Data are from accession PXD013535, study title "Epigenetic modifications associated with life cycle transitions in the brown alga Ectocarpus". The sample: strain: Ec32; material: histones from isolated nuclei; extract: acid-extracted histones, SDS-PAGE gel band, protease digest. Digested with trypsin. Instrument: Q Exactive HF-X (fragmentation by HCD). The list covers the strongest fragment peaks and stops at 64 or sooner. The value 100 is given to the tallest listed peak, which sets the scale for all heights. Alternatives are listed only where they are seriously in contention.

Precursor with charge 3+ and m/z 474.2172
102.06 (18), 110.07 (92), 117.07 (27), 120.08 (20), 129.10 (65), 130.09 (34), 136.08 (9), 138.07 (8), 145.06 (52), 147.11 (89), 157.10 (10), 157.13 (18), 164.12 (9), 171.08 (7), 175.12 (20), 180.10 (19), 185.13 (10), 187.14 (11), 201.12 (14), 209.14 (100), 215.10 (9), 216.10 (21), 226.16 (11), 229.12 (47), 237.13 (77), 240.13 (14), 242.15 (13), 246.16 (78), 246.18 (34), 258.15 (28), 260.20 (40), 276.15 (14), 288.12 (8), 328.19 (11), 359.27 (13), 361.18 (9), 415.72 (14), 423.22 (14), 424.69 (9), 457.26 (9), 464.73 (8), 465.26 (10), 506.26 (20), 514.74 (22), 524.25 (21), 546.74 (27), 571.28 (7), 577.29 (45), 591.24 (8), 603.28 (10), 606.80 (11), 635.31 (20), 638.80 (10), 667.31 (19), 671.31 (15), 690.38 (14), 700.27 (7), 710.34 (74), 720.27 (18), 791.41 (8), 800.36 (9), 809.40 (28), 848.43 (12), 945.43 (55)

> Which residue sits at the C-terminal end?
The residue is arginine (R).

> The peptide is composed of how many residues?
Residues: 13.

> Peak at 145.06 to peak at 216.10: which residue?
The spacing of 71.04 matches alanine (A), whose residue mass is 71.04.

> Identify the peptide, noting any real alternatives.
{"SGAIM[+15.9949]PKEDDDAR": "99%"}

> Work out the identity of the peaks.
246.16 = y2, 945.43 = b9, 145.06 = b2, 117.07 = a2, 546.74 = y9^2+, 514.74 = y9-CH4SO^2+, 216.10 = b3, 635.31 = y12-CH4SO^2+, 175.12 = y1, 667.31 = y12^2+, 720.27 = y6, 102.06 = immonium E, 242.15 = internal GAI, 606.80 = y11-CH4SO^2+, 638.80 = y11^2+, 603.28 = y10^2+, 424.69 = y7^2+, 361.18 = y3, 591.24 = y5, 571.28 = y10-CH4SO^2+
Further peaks fit a co-eluting peptide: HVTGEFEK, 2+, precursor 473.74. Ions: 147.11 = y1, 237.13 = b2, 276.15 = y2, 423.22 = y3, 524.25 = b5, 671.31 = b6, 710.34 = y6, 800.36 = b7, 809.40 = y7